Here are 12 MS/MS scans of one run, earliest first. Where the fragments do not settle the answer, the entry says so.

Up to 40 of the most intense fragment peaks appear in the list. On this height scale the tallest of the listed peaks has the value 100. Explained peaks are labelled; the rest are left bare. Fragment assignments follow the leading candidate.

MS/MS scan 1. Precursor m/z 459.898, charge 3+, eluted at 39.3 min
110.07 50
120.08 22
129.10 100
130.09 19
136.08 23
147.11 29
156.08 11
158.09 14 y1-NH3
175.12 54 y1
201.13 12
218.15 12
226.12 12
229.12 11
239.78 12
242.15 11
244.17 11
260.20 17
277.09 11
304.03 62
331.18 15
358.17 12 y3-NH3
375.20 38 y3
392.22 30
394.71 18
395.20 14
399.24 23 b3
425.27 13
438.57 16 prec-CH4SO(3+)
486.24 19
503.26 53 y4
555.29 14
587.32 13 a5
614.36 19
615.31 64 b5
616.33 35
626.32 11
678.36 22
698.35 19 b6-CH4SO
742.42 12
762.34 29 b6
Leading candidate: RLESEM(+15.99)IQAER
Confidence in the match: 99%
Modified residues: oxidation on M6 | Molecular formula: C55H96N18O21S

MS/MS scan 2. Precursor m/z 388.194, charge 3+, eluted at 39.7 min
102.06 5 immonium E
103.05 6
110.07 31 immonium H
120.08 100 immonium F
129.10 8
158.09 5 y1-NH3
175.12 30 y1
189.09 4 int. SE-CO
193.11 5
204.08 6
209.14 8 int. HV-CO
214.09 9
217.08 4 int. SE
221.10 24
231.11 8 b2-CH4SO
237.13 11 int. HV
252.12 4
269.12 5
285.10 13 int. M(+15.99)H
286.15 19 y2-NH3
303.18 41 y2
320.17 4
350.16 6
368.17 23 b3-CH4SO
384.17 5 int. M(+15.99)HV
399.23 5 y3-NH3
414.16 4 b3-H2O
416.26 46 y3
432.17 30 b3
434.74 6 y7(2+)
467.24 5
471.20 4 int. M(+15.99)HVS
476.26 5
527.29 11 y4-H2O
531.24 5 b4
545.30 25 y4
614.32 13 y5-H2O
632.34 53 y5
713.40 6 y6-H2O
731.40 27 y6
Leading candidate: FM(+15.99)HVSELQR
Confidence in the match: 99%
Modified residues: oxidation on M2 | Molecular formula: C50H79N15O15S

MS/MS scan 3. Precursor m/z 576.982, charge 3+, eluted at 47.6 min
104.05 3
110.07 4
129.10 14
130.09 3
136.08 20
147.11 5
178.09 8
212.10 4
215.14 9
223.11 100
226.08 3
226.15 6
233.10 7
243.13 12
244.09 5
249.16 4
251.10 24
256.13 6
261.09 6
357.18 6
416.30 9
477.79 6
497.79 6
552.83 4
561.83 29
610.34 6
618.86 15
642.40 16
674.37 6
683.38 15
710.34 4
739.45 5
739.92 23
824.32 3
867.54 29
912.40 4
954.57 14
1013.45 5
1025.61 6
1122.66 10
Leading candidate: unknown

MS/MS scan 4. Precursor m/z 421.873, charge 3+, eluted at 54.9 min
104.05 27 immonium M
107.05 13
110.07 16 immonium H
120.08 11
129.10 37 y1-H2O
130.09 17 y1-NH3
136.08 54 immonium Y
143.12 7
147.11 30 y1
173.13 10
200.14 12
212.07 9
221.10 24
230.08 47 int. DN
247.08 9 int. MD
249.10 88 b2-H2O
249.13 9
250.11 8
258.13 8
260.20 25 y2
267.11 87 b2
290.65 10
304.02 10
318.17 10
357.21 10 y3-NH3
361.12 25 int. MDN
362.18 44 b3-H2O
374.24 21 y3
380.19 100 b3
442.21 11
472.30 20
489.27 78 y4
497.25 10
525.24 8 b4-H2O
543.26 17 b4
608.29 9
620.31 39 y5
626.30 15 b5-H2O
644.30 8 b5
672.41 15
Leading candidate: EHLYTMDNLK
Confidence in the match: 99%
Modified residues: none | Molecular formula: C55H86N14O18S

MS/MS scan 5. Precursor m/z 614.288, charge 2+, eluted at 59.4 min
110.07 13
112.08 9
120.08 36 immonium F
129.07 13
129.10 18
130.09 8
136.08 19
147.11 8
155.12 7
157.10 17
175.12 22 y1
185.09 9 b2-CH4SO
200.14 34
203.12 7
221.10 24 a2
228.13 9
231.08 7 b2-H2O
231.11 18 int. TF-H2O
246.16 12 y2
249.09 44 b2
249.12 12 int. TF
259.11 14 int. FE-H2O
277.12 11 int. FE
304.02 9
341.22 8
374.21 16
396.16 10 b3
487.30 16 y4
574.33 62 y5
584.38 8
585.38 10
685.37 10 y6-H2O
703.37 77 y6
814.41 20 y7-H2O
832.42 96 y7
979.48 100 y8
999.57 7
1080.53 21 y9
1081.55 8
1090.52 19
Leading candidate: M(+15.99)TFEESLQAR
Confidence in the match: 99%
Modified residues: oxidation on M1 | Molecular formula: C51H82N14O19S

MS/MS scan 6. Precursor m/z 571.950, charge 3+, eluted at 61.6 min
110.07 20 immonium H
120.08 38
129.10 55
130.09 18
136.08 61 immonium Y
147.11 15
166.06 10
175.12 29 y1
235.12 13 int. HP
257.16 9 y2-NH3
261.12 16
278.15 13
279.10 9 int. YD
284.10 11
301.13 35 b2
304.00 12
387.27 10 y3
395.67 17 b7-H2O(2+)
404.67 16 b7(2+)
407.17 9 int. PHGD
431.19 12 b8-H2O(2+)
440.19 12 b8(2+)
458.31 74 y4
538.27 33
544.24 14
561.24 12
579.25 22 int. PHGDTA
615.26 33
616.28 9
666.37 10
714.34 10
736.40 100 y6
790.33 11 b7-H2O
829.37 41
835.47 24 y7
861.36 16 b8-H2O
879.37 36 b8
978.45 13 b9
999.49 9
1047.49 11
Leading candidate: YHPHGDTAVYDALVR
Confidence in the match: 99%
Modified residues: none | Molecular formula: C77H112N22O23

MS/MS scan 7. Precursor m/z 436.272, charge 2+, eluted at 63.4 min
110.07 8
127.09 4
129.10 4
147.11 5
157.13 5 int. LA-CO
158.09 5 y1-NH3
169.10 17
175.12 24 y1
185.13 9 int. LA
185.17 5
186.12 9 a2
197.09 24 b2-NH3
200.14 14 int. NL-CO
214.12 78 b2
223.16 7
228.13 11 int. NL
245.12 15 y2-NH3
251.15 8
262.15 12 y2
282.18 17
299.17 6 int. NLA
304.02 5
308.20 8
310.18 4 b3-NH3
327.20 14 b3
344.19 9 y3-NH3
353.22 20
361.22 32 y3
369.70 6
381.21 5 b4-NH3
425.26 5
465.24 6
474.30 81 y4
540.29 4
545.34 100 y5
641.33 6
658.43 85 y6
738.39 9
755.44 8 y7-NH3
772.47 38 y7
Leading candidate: VNLAIVSR
Confidence in the match: 99%
Modified residues: none | Molecular formula: C38H70N12O11

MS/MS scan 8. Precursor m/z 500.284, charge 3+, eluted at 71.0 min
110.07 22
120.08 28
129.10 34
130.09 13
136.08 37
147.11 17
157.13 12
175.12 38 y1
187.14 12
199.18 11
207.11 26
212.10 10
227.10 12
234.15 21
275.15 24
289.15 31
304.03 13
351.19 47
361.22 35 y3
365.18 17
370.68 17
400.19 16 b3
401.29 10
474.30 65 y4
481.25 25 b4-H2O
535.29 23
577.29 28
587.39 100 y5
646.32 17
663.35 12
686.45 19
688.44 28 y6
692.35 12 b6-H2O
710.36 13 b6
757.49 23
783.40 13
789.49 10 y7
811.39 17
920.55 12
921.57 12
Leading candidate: ENRVPNTTLISVR
Confidence in the match: 99%
Modified residues: none | Molecular formula: C63H111N21O21

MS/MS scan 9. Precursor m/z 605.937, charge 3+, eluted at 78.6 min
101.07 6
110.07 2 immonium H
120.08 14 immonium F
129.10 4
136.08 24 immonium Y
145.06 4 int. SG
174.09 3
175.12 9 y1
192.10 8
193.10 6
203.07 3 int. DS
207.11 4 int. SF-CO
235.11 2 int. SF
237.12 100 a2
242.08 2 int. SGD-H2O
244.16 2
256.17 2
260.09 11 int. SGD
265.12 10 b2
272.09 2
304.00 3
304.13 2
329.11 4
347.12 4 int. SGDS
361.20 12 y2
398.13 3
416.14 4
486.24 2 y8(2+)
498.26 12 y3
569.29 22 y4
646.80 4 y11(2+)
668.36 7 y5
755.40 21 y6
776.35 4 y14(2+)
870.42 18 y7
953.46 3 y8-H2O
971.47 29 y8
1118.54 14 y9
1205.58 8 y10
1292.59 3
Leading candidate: TYSGDSSFTDSVAHWR
Confidence in the match: 99%
Modified residues: none | Molecular formula: C79H110N22O28

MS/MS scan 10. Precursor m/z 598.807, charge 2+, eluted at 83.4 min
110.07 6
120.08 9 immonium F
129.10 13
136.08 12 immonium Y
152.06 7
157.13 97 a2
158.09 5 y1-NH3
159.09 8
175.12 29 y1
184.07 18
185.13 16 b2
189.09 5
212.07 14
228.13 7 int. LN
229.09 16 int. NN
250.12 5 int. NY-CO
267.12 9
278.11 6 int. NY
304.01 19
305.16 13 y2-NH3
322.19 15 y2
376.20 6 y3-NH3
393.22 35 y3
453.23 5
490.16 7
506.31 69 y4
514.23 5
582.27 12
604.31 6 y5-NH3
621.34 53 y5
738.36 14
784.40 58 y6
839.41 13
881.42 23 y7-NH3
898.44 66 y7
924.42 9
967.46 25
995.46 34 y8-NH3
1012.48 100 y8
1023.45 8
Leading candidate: ALNNYDIAFR
Confidence in the match: 99%
Modified residues: none | Molecular formula: C54H81N15O16

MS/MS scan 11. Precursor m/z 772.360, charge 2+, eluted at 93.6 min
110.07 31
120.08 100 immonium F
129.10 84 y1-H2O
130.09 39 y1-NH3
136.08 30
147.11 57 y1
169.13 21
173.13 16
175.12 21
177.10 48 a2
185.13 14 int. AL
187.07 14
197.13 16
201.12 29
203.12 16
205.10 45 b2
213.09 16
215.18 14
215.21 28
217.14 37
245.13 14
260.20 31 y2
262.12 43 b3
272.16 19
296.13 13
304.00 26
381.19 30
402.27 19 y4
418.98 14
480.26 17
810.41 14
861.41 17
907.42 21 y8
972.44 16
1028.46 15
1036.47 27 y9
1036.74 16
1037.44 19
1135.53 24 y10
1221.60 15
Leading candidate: GFGFVEM(+15.99)EDNAALK
Confidence in the match: 99%
Modified residues: oxidation on M7 | Molecular formula: C68H102N16O23S

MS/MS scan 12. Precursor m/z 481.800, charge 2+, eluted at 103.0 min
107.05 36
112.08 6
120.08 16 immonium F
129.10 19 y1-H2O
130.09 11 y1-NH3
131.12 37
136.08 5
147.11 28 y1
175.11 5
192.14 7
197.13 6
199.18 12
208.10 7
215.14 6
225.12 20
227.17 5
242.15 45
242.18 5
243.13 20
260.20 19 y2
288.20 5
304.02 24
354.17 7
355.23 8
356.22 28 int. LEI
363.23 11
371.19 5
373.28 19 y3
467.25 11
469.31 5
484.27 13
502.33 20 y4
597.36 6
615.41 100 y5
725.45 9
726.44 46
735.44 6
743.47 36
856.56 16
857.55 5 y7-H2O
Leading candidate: SIFLEILK
Confidence in the match: 99%
Modified residues: none | Molecular formula: C47H79N9O12

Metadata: Organism of origin: Helicobacter cinaedi CCUG 18818 = ATCC BAA-847. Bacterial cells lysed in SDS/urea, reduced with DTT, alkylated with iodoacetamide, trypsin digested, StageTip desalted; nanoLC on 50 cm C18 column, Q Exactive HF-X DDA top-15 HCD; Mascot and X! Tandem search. enzyme=trypsin.